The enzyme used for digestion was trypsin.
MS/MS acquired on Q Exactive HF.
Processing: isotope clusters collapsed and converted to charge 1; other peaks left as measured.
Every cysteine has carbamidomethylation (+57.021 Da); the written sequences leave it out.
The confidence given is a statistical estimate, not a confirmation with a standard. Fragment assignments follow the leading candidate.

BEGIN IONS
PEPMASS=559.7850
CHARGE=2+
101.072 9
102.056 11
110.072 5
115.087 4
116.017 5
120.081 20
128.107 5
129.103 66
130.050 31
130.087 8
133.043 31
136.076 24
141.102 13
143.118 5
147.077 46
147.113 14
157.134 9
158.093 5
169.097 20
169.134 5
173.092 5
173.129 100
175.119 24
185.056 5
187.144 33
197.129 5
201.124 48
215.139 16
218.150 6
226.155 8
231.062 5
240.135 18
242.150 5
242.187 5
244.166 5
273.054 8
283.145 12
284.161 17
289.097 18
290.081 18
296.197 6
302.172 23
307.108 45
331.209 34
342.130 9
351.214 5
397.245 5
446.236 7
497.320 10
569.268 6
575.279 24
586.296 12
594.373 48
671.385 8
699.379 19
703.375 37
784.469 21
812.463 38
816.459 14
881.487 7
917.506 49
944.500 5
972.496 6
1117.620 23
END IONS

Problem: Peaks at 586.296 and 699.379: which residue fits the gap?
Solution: The two peaks differ by 113.083; this matches leucine or isoleucine (L/I), residue mass 113.084.

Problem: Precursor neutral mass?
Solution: 1117.555 Da [(m/z − 1.00728) × 2].

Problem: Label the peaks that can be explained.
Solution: 147.077 -> y1 +Q, 307.108 -> y2 +C, 201.124 -> b2 +VT, 586.296 -> b5 +NRD, 699.379 -> b6 +I, 812.463 -> b7 +I, 972.496 -> b8 +C, 130.050 -> y1-NH3, 289.097 -> y2-H2O, 290.081 -> y2-NH3, 569.268 -> b5-NH3, 173.129 -> a2, 671.385 -> a6, 784.469 -> a7, 944.500 -> a8, 101.072 -> immonium Q, 133.043 -> immonium C(cam)

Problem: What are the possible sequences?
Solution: VTNRDIICQ [very strong]

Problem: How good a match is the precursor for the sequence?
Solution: That is an error of +0.4 ppm, since the calculated m/z is 559.7848.

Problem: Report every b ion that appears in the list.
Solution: b2, b5, b6, b7 and b8.